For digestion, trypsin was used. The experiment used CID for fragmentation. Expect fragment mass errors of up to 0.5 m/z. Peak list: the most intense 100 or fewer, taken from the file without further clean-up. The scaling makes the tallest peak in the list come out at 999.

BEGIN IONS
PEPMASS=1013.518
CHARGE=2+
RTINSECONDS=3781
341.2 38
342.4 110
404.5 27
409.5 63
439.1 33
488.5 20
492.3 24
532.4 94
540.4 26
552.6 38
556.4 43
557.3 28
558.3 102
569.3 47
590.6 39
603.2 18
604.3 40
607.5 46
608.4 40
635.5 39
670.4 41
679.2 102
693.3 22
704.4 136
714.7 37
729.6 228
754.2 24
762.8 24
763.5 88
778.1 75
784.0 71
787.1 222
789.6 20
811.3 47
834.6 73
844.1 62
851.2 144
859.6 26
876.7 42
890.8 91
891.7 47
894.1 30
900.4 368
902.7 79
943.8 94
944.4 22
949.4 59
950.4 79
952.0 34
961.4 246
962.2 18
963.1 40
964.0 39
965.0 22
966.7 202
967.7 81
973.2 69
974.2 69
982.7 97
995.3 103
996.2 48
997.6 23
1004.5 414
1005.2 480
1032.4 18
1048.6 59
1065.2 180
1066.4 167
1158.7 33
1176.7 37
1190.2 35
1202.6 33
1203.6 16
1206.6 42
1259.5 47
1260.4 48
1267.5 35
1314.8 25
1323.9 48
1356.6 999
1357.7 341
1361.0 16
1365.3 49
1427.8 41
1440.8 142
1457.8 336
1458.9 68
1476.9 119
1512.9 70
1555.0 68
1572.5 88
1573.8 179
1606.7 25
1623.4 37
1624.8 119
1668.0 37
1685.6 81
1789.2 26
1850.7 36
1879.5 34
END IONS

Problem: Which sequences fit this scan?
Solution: LNIIDTPGHVDFTAEVER (prob. 95%)

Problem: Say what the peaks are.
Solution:
y4 532.4
y5 603.2
y6 704.4
y7 851.2
y8 966.7
y9 1065.2
y10 1202.6
y11 1259.5
y12 1356.6
y12(2+) 679.2
y13 1457.8
y13(2+) 729.6
y14 1572.5
y14(2+) 787.1
y15 1685.6
y16(2+) 900.4
b3 341.2
b5 569.3
b6 670.4
b9 961.4
y8-17 949.4
y9-17 1048.6
y13-17 1440.8
b9-17 944.4
b14-18 1476.9
b15-17 1606.7
parent-18(2+) 1004.5
b9 iso1 962.2
y8 iso1 967.7
y10 iso1 1203.6
y12 iso1 1357.7
y13 iso1 1458.9

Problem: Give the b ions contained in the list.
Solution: b3, b5, b6 and b9.